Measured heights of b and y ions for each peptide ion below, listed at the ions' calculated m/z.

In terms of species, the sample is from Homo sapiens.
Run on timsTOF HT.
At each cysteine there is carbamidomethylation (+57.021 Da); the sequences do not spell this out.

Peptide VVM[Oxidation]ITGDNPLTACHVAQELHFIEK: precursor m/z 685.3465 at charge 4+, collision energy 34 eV
346.18	100	b3
389.24	68	y3
536.31	42	y4
755.88	73	y12(2+)
786.45	77	y6
791.40	22	y13(2+)
841.92	70	y14(2+)
846.40	35	b8
898.46	52	y15(2+)
915.49	47	y7
946.99	39	y16(2+)
1090.03	61	y19(2+)
1114.59	39	y9

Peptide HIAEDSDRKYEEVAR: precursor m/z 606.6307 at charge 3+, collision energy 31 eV
251.15	77	b2
766.37	58	y6
768.32	60	b7
784.37	98	y13(2+)
840.91	79	y14(2+)
894.47	100	y7

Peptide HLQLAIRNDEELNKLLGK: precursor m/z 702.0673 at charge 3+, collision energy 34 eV
251.15	100	b2
393.27	57	y7(2+)
430.30	18	y4
457.79	53	y8(2+)
492.29	37	b4
676.41	81	b6
806.95	32	y14(2+)
837.95	92	b14(2+)
894.49	28	b15(2+)
927.53	70	y16(2+)
951.03	44	b16(2+)
979.54	60	b17(2+)
984.07	52	y17(2+)

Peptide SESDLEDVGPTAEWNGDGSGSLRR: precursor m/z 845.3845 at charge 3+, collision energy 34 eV
217.08	57	b2
419.14	100	b4
532.22	90	b5
602.79	66	y11(2+)
661.27	71	b6
667.32	46	y12(2+)
776.29	56	b7
801.88	83	y15(2+)
830.40	58	y16(2+)
875.36	41	b8
879.93	78	y17(2+)
904.46	87	y9
937.44	29	y18(2+)
1001.96	43	y19(2+)
1058.51	22	y20(2+)
1116.02	56	y21(2+)
1159.54	31	y22(2+)

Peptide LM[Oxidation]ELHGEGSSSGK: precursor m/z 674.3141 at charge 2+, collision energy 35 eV
291.17	56	y3
390.17	52	b3
522.25	100	y6
708.32	26	y8
826.38	26	b7
845.37	36	y9
1087.50	26	y11
1144.49	78	b11

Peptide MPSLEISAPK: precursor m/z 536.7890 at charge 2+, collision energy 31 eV
244.17	71	y2
402.23	70	y4
644.36	43	y6
757.45	100	y7
844.48	77	y8
941.53	58	y9

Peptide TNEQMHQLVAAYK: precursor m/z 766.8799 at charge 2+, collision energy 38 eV
310.18	100	y2
381.21	94	y3
452.25	57	y4
473.20	69	b4
551.32	56	y5
604.24	48	b5
664.40	89	y6
741.30	60	b6
792.46	22	y7
869.36	65	b7
929.52	85	y8
982.44	25	b8
1060.56	41	y9
1081.51	47	b9
1152.55	56	b10
1188.62	36	y10
1223.58	32	b11
1317.66	39	y11
1386.65	43	b12

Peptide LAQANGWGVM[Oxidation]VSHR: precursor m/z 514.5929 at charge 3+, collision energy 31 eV
312.18	47	y2
372.69	70	y6(2+)
384.22	72	b4
399.21	100	y3
401.21	52	y7(2+)
494.25	46	y8(2+)
498.27	46	b5
498.28	96	y4
555.29	22	b6
579.78	61	y10(2+)
615.30	51	y11(2+)
645.31	44	y5
679.33	49	y12(2+)
714.84	97	y13(2+)
744.38	26	y6
798.39	56	b8
801.40	46	y7
897.46	54	b9
987.48	28	y8
1044.49	42	b10
1044.50	47	y9
1158.55	47	y10
1229.58	65	y11

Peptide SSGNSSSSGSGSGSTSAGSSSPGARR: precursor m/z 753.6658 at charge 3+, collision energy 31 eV
520.20	70	b6
567.29	100	y12(2+)
682.83	41	y15(2+)
783.37	37	y18(2+)
870.40	60	y20(2+)
913.91	50	y21(2+)
957.43	33	y22(2+)
1042.94	39	b25(2+)

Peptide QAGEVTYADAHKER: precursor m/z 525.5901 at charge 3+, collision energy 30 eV
413.71	18	y7(2+)
495.24	46	y8(2+)
545.77	57	y9(2+)
569.32	28	y4
595.30	54	y10(2+)
640.35	62	y5
659.82	100	y11(2+)
723.85	57	y13(2+)
755.38	38	y6
826.42	19	y7
989.48	36	y8
1090.53	13	y9

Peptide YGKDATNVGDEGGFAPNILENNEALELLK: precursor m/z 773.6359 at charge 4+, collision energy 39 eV
375.67	92	b7(2+)
464.21	23	b4
502.32	50	y4
511.23	24	b10(2+)
535.25	25	b5
575.75	40	b11(2+)
586.81	39	y10(2+)
632.78	69	b13(2+)
636.30	28	b6
643.35	57	y11(2+)
706.31	42	b14(2+)
741.83	52	b15(2+)
750.34	40	b7
790.35	27	b16(2+)
805.44	40	y14(2+)
815.49	36	y7
840.96	23	y15(2+)
847.38	46	b17(2+)
849.41	18	b8
914.50	28	y16(2+)
943.01	74	y17(2+)
971.52	54	y18(2+)
1021.46	24	b10
1036.04	100	y19(2+)
1043.57	81	y9
1093.55	51	y20(2+)
1122.06	33	y21(2+)
1609.88	22	y14

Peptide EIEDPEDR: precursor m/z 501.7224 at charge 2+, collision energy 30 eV
419.19	73	y3
487.20	32	b4
516.24	100	y4
631.27	74	y5
760.31	52	y6
873.39	23	y7